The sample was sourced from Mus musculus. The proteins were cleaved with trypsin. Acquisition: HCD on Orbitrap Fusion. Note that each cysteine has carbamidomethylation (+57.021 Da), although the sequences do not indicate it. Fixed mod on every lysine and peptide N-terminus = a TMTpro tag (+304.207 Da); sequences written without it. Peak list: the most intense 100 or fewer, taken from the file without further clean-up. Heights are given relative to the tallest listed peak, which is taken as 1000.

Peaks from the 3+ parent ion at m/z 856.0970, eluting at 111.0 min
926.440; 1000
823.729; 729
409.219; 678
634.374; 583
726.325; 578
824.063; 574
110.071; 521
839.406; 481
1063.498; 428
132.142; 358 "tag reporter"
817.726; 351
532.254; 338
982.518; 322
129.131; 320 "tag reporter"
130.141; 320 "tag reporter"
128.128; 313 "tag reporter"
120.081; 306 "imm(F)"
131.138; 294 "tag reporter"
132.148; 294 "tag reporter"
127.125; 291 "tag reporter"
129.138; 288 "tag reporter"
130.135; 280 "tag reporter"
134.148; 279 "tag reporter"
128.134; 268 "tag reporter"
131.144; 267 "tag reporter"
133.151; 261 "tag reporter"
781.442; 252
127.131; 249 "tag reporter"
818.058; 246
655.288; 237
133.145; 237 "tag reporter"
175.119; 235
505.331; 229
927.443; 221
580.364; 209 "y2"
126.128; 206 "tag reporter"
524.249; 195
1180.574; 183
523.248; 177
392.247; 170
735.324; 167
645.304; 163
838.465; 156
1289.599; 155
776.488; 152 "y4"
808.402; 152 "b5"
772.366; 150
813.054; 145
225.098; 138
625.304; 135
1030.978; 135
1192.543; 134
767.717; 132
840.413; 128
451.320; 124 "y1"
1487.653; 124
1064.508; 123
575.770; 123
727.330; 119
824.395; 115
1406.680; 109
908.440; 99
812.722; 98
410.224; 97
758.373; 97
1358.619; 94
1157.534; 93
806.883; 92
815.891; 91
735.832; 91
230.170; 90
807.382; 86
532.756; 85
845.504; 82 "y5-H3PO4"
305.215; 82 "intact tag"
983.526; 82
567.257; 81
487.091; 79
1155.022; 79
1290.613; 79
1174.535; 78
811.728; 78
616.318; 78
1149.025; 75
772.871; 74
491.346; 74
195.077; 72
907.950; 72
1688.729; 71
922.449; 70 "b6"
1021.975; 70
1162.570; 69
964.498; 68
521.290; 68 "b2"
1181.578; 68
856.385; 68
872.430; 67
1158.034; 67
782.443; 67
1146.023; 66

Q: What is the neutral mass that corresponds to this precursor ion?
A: Computed: 2565.269 Da. Method: (m/z − 1.00728) × 3.

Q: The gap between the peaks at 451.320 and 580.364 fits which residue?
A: Difference 129.044, in line with glutamate (E) (residue mass 129.043).

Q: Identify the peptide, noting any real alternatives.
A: TDTGENNNVFNLS[Phospho]PVEK, 0.99

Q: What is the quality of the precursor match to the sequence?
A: The calculated m/z comes out at 856.0942, for an error of +3.2 ppm.